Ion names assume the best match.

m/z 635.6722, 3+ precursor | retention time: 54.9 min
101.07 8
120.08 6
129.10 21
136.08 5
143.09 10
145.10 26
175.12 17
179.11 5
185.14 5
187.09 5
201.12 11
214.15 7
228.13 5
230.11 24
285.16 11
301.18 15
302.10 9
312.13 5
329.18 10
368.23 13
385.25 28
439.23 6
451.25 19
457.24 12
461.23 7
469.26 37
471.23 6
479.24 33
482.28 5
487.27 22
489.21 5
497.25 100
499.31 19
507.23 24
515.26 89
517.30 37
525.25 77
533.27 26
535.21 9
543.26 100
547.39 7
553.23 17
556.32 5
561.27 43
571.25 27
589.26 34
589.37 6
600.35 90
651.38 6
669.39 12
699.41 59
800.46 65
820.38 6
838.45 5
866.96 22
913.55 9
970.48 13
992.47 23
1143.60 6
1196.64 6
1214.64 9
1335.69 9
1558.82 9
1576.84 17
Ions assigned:
* 175.12 = y1
* 600.35 = y5
* 699.41 = y6
* 800.46 = y7
* 913.55 = y8
* 1335.69 = y12
* 1576.84 = y14
* 838.45 = y15^2+
* 866.96 = y16^2+
* 230.11 = b3
* 329.18 = b4
* 457.24 = b5
* 669.39 = b7
* 992.47 = b10
* 368.23 = y3-NH3
* 1558.82 = y14-H2O
* 439.23 = b5-H2O
* 651.38 = b7-H2O
* 145.10 = a2
* 228.13 = internal AGV
* 101.07 = imm(Q)
ID: TAGVQIVADDLTVTNPLR + a sodium ion in place of a proton (+21.982 Da) (site open)
Estimated probability: 0.90

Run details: Proteins were cut into peptides with trypsin.